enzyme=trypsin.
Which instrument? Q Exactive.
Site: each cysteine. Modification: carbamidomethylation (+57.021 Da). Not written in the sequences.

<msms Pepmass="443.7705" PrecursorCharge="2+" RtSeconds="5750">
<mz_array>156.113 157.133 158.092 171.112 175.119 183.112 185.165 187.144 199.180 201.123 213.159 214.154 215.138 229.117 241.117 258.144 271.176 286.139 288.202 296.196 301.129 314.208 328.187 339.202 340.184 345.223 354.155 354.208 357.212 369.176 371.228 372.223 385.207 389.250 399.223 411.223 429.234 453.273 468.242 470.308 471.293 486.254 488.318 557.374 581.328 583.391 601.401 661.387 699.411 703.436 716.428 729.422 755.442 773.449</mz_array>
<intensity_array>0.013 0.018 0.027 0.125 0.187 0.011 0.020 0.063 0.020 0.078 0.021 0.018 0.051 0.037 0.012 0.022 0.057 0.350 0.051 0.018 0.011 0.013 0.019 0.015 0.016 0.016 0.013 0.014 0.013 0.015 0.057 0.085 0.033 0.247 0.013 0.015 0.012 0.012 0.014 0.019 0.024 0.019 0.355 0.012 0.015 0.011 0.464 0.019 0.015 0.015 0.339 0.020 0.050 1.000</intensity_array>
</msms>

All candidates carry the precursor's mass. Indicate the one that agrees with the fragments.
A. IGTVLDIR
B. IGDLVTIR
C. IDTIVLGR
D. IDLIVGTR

B

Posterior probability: 99%
What each peak is: 158.092 (y1-NH3); 171.112 (b2); 175.119 (y1); 183.112 (internal VT-H2O); 185.165 (internal LV-CO); 187.144 (internal TI-CO); 201.123 (internal VT); 213.159 (internal LV); 215.138 (internal TI); 229.117 (internal DL); 258.144 (a3); 271.176 (y2-NH3); 286.139 (b3); 288.202 (y2); 296.196 (internal LVT-H2O); 314.208 (internal LVT); 328.187 (internal DLV); 371.228 (a4); 372.223 (y3-NH3); 385.207 (internal GDLV); 389.250 (y3); 399.223 (b4); 429.234 (internal DLVT); 470.308 (y4-H2O); 471.293 (y4-NH3); 488.318 (y4); 581.328 (b6-H2O); 583.391 (y5-H2O); 601.401 (y5); 716.428 (y6); 755.442 (y7-H2O); 773.449 (y7)